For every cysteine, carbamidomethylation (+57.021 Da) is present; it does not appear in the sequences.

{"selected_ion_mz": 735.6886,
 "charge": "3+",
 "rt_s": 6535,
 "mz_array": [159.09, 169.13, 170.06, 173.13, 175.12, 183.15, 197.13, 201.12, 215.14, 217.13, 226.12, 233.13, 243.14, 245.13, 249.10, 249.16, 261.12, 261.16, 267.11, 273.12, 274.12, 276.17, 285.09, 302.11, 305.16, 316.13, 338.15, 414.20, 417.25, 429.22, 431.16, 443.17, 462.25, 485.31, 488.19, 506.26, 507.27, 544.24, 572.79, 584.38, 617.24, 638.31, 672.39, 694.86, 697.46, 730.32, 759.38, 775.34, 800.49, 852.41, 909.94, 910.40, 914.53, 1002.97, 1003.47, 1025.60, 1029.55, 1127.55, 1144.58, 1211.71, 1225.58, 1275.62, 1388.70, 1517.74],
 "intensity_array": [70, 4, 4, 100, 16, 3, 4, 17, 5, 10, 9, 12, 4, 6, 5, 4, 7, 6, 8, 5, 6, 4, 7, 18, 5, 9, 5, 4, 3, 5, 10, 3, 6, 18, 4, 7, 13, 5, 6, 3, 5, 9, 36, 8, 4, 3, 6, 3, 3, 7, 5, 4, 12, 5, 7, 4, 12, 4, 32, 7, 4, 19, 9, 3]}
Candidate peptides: {"TVWDWELMN[Deamidated]DNKPIWTR": "very high"}
Formula: C101H145N25O29S
Calculated monoisotopic mass: 2204.0361 Da
Precursor error: +3.6 ppm
Matched intensity: 71%
Bonds covered: 13 of 16
Residues whose order the peaks leave open: T1-V2, N11-K12, P13-I14
What each peak is: 159.09 = imm W, 173.13 = a(2)+, 175.12 = y(1)+, 201.12 = b(2)+, 215.14 = int EL-CO, 243.14 = int EL, 274.12 = int WD-CO, 276.17 = y(2)+, 302.11 = int WD, 316.13 = int WE, 429.22 = int WEL, 431.16 = int DWE, 462.25 = y(3)+, 544.24 = int DWEL, 572.79 = y(9)++, 617.24 = int WDWE, 638.31 = y(10)++, 672.39 = y(5)+, 694.86 = y(11)++, 759.38 = y(12)++, 852.41 = y(13)++, 909.94 = y(14)++, 914.53 = y(7)+, 1002.97 = y(15)++, 1003.47 = y(15)++ 13C, 1029.55 = y(8)+, 1127.55 = y(9)-NH3+, 1144.58 = y(9)+, 1275.62 = y(10)+, 1388.70 = y(11)+, 1517.74 = y(12)+

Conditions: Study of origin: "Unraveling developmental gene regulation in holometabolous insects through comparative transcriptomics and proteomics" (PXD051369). The sample comes from Bombyx mori. Recorded for this sample: material: whole animal; time: pupa, day 3 post-pupation; stage: pupa. For digestion, trypsin was used. How were the spectra acquired? On Orbitrap Exploris 480, using HCD.